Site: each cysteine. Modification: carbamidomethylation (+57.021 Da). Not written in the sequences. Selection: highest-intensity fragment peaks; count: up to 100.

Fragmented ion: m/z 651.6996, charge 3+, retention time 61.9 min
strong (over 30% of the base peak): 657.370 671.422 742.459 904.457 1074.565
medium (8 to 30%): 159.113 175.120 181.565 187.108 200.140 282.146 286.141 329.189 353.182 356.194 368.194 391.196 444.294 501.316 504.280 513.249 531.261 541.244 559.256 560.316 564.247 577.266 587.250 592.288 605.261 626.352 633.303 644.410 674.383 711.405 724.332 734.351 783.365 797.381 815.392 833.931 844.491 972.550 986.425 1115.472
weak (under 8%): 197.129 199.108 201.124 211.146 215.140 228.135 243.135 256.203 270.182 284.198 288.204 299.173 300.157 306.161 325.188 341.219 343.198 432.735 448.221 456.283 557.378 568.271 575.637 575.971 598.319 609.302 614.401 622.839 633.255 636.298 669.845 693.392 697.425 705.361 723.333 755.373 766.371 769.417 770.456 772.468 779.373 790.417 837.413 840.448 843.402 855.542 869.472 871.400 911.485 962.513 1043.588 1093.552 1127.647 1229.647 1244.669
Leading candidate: LTQLLQGDLSNIPSK[Acetyl]QR, 0.99
Modifications: acetylation on K15 | Molecular formula: C84H145N25O28 | Theoretical neutral mass: 1952.0691 Da | Precursor error: +4.0 ppm | Source protein: Myosin-4 (MYO4, P32492) | Position in protein: 964-980 | Taxon: Saccharomyces cerevisiae | Neutral mass: 1952.077 Da | Residues the ladder does not order: L1-T2, L5-Q6, G7-D8, L9-N11, S14-Q16
Peaks accounted for: 175.120 y(1)+ | 197.129 b(2)-H2O+ | 215.140 b(2)+ | 325.188 b(3)-H2O+ | 329.189 y(5)++ | 343.198 b(3)+ | 456.283 b(4)+ | 560.316 y(4)+ | 657.370 y(5)+ | 697.425 b(6)+ | 770.456 y(6)+ | 869.472 b(8)+

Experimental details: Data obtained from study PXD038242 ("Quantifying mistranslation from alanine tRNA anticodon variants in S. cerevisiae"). The origin of the sample is Saccharomyces cerevisiae. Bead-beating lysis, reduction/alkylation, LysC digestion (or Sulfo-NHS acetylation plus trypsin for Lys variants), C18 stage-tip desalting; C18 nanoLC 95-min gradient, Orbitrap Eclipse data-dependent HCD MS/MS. Digestion of the proteins employed trypsin. Spectra were recorded on Orbitrap Eclipse using HCD fragmentation.